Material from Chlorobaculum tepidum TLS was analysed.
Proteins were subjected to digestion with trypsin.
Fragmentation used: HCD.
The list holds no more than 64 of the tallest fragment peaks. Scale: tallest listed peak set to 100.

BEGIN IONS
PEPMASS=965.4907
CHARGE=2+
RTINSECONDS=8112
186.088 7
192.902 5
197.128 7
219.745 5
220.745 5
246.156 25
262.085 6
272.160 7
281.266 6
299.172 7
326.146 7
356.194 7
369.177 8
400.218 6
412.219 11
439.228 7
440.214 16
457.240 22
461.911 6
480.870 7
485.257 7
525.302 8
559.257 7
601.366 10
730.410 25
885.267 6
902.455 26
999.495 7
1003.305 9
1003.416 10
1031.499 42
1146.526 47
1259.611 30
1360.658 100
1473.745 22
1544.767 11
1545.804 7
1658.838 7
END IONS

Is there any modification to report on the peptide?
No, there is none to report.

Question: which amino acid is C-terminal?
R (arginine).

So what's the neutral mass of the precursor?
From (m/z − 1.00728) × 2 we get 1928.967 Da.

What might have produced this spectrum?
  TGINAITIDEGDELIEAR (confidence 0.99)

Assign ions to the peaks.
y12 = 1360.658, y10 = 1146.526, y9 = 1031.499, y11 = 1259.611, y8 = 902.455, y2 = 246.156, y6 = 730.410, y13 = 1473.745, b5 = 457.240, b5-NH3 = 440.214, y14 = 1544.767, y5 = 601.366, b4-NH3 = 369.177, int INA = 299.172, int NA = 186.088, b5-H2O = 439.228, int ELIE = 485.257, int GINA = 356.194, b3 = 272.160, int NAIT = 400.218